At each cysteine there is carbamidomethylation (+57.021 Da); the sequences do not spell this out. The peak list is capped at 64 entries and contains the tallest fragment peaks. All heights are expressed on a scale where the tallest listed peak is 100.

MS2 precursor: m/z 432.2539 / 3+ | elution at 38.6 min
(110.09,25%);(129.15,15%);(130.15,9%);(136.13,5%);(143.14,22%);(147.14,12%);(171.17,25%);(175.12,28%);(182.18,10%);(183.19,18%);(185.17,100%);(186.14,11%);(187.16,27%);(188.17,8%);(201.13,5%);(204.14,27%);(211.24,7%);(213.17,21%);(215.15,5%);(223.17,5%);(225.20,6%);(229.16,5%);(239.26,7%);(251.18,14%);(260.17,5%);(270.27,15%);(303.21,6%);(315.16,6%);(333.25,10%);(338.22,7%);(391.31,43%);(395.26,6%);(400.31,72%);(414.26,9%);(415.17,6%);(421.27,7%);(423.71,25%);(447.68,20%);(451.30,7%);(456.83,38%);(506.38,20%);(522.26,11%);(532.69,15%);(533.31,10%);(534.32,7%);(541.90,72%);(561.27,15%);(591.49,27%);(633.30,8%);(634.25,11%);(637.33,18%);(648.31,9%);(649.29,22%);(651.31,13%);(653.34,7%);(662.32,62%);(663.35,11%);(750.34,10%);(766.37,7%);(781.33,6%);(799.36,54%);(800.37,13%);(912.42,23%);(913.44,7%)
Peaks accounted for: 175.12 -> y1, 561.27 -> y4, 662.32 -> y5, 799.36 -> y6, 400.31 -> y6 2+, 912.42 -> y7, 456.83 -> y7 2+, 506.38 -> y8 2+, 541.90 -> y9 2+, 591.49 -> y10 2+, 213.17 -> b2, 633.30 -> b6, 414.26 -> y3-H2O, 781.33 -> y6-H2O, 391.31 -> y6-H2O 2+, 185.17 -> a2, 110.09 -> immonium H, 663.35 -> y5 isotope, 800.37 -> y6 isotope, 913.44 -> y7 isotope
Call: IVAVIHTEKER - 99%
Elemental formula: C57H99N17O17 | Calculated mass: 1293.7405 Da | Mass error: -0.5 ppm | Matched intensity: 56% | Cleavages seen: 8 of 10 | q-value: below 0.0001

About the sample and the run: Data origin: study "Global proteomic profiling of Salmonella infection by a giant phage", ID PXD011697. Sample: Salmonella phage SPN3US. Sample conditions: material: cells; medium: M9CA medium with glucose. The peptides come from proteins digested with trypsin. Mass spectrometer: Orbitrap Fusion Lumos. Fragment masses are of low resolution, good to about 0.5 m/z.